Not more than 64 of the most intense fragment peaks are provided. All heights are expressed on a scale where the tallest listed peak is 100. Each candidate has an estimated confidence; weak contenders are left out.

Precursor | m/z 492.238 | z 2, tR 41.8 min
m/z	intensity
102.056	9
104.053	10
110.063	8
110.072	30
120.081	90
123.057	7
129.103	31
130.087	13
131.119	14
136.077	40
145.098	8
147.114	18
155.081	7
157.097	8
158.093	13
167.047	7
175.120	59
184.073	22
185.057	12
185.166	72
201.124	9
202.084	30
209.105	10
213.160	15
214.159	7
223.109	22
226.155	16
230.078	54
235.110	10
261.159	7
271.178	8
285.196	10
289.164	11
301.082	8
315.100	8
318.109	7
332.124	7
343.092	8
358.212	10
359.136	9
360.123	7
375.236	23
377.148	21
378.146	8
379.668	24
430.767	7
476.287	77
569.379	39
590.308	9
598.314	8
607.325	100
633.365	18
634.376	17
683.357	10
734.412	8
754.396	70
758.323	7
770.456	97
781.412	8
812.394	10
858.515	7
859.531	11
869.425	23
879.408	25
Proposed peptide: NDFMTSLR 99%
Bond coverage: 6 of 7 | Taxon: Saccharomyces cerevisiae | Neutral mass: 982.461 Da
Peak labels:
102.056	9	?
104.053	10	Imm-M
110.063	8	?
110.072	30	?
120.081	90	Imm-F
123.057	7	?
129.103	31	?
130.087	13	?
131.119	14	?
136.077	40	?
145.098	8	?
147.114	18	?
155.081	7	?
157.097	8	?
158.093	13	y1-NH3
167.047	7	?
175.120	59	y1
184.073	22	?
185.057	12	?
185.166	72	?
201.124	9	internal SL
202.084	30	a2
209.105	10	?
213.160	15	?
214.159	7	?
223.109	22	?
226.155	16	?
230.078	54	b2
235.110	10	?
261.159	7	?
271.178	8	y2-NH3
285.196	10	?
289.164	11	?
301.082	8	?
315.100	8	?
318.109	7	?
332.124	7	?
343.092	8	?
358.212	10	y3-NH3
359.136	9	b3-H2O
360.123	7	b3-NH3
375.236	23	y3
377.148	21	b3
378.146	8	?
379.668	24	?
430.767	7	?
476.287	77	y4
569.379	39	?
590.308	9	?
598.314	8	?
607.325	100	y5
633.365	18	?
634.376	17	?
683.357	10	?
734.412	8	?
754.396	70	y6
758.323	7	?
770.456	97	?
781.412	8	?
812.394	10	?
858.515	7	?
859.531	11	?
869.425	23	y7
879.408	25	?

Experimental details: Species of origin: Saccharomyces cerevisiae. Sample details: material: mitochondria; genotype: wild type; method: Orbitrap Exploris 480, DDA positive mode. Protein cleavage by trypsin. Fragmented by HCD.